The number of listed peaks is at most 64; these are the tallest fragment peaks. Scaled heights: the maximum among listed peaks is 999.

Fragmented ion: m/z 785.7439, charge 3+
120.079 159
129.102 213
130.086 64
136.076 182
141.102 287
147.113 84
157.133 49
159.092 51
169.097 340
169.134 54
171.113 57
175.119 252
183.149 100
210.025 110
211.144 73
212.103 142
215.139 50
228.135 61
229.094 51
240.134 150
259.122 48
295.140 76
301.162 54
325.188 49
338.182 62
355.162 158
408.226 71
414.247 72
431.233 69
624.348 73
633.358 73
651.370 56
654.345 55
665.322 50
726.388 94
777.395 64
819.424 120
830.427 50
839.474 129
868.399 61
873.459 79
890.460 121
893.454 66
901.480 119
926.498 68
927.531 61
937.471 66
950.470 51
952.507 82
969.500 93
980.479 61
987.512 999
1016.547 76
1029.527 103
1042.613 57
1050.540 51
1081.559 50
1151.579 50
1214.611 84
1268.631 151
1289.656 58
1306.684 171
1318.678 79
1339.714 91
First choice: LPNTLS(-18.01)GGGGNVPAADNTLGTKYR
ID confidence: 20%
Runners-up: LPNT(-18.01)LSGGGGNVPAADNTLGTKYR (confidence 15%)
Positional isomers that this scan does not fully resolve.
Measured neutral mass: 2354.210 Da
Interpreted peaks, assuming the first:
  136.08 immonium Y
  175.12 y1
  183.15 a2
  211.14 b2
  325.19 b3
  338.18 y2
  408.23 b4-H2O
  624.35 y5
  950.47 b11
  1289.66 y12-NH3
  1306.68 y12

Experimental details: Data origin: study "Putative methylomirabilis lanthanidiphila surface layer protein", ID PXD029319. Species sampled: Candidatus Methylomirabilis lanthanidiphila. SDS-boiled, ultracentrifuged S-layer enrichment; urea denaturation, DTT/iodoacetamide, trypsin or chymotrypsin digestion, Oasis HLB desalting; nanoLC C18 gradient, Q Exactive Plus, Top10 DDA. Protease: trypsin.